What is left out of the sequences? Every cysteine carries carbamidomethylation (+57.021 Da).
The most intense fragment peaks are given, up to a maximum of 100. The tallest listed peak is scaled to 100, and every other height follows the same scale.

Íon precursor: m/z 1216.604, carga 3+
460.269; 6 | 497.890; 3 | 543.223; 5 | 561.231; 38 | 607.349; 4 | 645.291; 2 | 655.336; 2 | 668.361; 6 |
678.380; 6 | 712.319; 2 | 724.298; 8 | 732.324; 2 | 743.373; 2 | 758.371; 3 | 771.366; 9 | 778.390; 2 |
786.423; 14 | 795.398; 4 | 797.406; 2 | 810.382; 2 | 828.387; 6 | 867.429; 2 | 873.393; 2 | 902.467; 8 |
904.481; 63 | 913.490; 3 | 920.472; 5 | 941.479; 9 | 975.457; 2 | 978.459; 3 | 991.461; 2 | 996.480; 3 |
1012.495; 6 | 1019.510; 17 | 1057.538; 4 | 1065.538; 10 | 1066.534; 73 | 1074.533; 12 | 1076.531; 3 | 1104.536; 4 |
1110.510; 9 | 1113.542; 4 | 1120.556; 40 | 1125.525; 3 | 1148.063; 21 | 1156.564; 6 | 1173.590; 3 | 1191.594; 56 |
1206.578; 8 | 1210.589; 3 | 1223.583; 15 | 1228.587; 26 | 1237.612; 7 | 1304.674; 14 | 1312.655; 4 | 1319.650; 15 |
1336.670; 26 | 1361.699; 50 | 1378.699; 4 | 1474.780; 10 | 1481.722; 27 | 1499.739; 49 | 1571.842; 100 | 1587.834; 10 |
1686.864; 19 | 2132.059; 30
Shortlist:
1) VAGDGPLGESEDLLYPGGSFDPLGLATDPEAFAELK (confidence 90%)
Elemental formula: C164H247N37O57; Share of listed intensity explained: 62%; Cleavages seen: 13 of 35; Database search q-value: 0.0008; Protein match: Chlorophyll a-b binding protein, chloroplastic (AXX17_At2g30970, A0A178VW93); Taxon: Arabidopsis thaliana
Assignments: 1571.84 (y15) | 1066.53 (y21^2) | 904.48 (y8) | 1191.59 (y11) | 1361.70 (y13) | 1120.56 (y10) | 561.23 (internal PGGSFD) | 2132.06 (y21) | 1148.06 (y22^2) | 1686.86 (y16) | 1019.51 (y9) | 786.42 (y15^2) | 1304.67 (y12) | 1474.78 (y14) | 678.38 (y6) | 1057.54 (y21-18^2) | 607.35 (y5) | 1210.59 (precursor-18^3) | 1173.59 (y11-18) | 645.29 (internal PEAFAE)

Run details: The sample originates from Arabidopsis thaliana. The sample: strain: Col-0; time: 2.5 weeks growth; medium: soil, 16 hour photoperiod. Proteins were proteolysed with trypsin. Recorded on Q Exactive.